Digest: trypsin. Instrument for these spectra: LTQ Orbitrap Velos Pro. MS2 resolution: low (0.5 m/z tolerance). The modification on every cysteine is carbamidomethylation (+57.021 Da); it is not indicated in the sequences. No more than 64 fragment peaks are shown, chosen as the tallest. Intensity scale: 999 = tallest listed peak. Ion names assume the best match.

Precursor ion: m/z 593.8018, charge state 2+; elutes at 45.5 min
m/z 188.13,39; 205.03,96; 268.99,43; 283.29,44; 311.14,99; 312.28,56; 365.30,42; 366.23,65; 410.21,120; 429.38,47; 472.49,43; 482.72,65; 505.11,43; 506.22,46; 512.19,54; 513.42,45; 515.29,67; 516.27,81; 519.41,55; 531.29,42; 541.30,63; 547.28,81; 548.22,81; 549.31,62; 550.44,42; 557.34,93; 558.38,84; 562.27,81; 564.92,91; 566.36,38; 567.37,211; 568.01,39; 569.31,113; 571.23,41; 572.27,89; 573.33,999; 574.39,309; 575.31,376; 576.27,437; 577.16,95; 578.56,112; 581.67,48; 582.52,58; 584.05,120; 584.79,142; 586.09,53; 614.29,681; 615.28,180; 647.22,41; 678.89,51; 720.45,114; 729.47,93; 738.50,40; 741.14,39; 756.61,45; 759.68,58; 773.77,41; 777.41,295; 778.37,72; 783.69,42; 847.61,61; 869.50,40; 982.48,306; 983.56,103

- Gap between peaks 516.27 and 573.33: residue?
  They sit 57.06 apart, and that matches glycine (G) (residue mass 57.02).

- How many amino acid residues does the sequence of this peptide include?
  10 residues long.

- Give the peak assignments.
  y1 (205.03) | y4 (516.27) | y5 (573.33) | y6 (720.45) | y7 (777.41) | b2 (311.14) | b3 (410.21) | b5 (614.29) | b8 (869.50) | b9 (982.48) | a2 (283.29) | precursor-H2O²⁺ (584.79) | y5 iso1 (574.39) | b5 iso1 (615.28) | y7 iso1 (778.37) | b9 iso1 (983.56)

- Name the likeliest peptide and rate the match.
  {"YFVGFGPTLW": "firm"}